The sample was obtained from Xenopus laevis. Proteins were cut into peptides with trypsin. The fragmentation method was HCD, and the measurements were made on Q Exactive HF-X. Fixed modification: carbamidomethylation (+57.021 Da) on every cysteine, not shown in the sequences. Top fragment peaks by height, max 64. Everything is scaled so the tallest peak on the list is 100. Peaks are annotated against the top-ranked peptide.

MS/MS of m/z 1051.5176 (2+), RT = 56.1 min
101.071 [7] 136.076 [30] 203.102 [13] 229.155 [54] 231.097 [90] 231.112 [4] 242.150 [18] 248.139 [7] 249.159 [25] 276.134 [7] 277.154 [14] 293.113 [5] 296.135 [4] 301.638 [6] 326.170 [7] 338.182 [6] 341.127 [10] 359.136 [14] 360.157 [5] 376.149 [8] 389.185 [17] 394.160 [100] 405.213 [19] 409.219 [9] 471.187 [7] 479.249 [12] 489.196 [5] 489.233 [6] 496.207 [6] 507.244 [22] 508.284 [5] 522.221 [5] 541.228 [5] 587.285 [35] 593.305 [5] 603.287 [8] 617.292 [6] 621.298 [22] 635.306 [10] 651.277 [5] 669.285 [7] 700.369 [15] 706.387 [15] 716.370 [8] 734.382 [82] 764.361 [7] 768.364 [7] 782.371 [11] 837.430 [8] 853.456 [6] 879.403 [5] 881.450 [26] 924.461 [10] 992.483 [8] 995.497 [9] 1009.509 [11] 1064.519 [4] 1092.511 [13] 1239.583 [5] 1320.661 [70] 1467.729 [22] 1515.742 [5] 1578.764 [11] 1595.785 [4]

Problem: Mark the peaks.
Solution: 229.155 [y2+ +PL]; 389.185 [y3+ +C]; 587.285 [y5+ +PT]; 700.369 [y6+ +L]; 837.430 [y7+ +H]; 924.461 [y8+ +S]; 995.497 [y9+ +A]; 1320.661 [y12+ +PEV]; 1467.729 [y13+ +F]; 1595.785 [y14+ +Q]; 231.097 [b2+ +TE]; 394.160 [b3+ +Y]; 507.244 [b4+ +I]; 635.306 [b5+ +Q]; 782.371 [b6+ +F]; 1515.742 [b13+]; 1578.764 [y14-NH3+]; 992.483 [y17-NH3++]; 376.149 [b3-H2O+]; 489.233 [b4-H2O+]; 617.292 [b5-H2O+]; 764.361 [b6-H2O+]; 203.102 [a2+]; 479.249 [a4+]; 242.150 [int IQ]; 248.139 [int QF-CO]; 249.159 [int YI-CO]; 276.134 [int QF]; 277.154 [int YI]; 293.113 [int EY]; 296.135 [int ASH]; 326.170 [int PEV]; 338.182 [int SHL]; 341.127 [int PTC-H2O]; 359.136 [int PTC]; 405.213 [int YIQ]; 409.219 [int ASHL]; 621.298 [int PEVASH]; 101.071 [imm(Q)]; 136.076 [imm(Y)]

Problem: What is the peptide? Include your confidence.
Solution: TEYIQFPEVASHLPTCPL
Confidence: 99%
Could also be: none in contention

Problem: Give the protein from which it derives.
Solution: Fetuin-B (hrg.L, A0A1L8G9Z5), residues 421 to 438; the same sequence is also encoded elsewhere (other genes: 1).

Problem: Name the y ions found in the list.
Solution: y2, y3, y5, y6, y7, y8, y9, y12, y13 and y14.

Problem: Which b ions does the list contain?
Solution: b2, b3, b4, b5, b6 and b13.

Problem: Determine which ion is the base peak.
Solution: The m/z 394.160 peak is b3+, meaning the first 3 residues (TEY), charge 1+.